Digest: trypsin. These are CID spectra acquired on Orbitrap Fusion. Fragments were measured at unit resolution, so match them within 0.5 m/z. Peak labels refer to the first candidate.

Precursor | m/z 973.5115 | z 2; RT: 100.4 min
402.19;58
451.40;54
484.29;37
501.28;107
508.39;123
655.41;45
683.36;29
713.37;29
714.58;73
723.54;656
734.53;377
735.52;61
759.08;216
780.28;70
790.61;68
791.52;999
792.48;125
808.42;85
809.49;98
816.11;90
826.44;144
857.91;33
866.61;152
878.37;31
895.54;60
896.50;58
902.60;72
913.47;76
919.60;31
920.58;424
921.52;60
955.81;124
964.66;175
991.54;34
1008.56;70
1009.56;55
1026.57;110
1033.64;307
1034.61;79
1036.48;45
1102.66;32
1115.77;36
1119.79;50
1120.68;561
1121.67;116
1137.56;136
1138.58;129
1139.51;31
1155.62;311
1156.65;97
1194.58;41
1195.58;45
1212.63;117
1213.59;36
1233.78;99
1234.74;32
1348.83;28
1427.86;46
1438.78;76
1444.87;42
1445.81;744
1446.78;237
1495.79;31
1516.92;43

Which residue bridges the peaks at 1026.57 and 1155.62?
Here the gap is 129.05, a match for glutamate (E) with its residue mass of 129.04.

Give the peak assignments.
y1 +K(tmtpro) 451.40, y2 +G 508.39, y4 +PE 734.53, y5 +G 791.52, y6 +E 920.58, y7 +L 1033.64, y8 +S 1120.68, y9 +L 1233.78, y10 +D 1348.83, y11 +P 1445.81, y11++ 723.54, y12 +A 1516.92, y12++ 759.08, y13++ +N 816.11, y14++ +T 866.61, b5 501.28, b7 +PD 713.37, b8 +L 826.44, b9 +S 913.47, b10 +L 1026.57, b11 +E 1155.62, b12 +G 1212.63, b14 +PE 1438.78, b15 +G 1495.79, y6-H2O 902.60, y8-H2O 1102.66, y11-H2O 1427.86, b5-NH3 484.29, b8-H2O 808.42, b8-NH3 809.49, b9-H2O 895.54, b10-H2O 1008.56, b11-H2O 1137.56, b12-H2O 1194.58, b12-NH3 1195.58, a4 402.19, prec-H2O++ 964.66, y4 isotope 735.52, y5 isotope 792.48, y6 isotope 921.52, y7 isotope 1034.61, y8 isotope 1121.67, b11 isotope 1156.65, b12 isotope 1213.59, y9 isotope 1234.74, y11 isotope 1446.78

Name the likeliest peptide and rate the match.
VDTNAPDLSLEGPEGK(tmtpro)
Confidence: 99%

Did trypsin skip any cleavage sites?
Count: 0.

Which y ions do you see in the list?
y1, y2, y4, y5, y6, y7, y8, y9, y10, y11, y12, y13 and y14.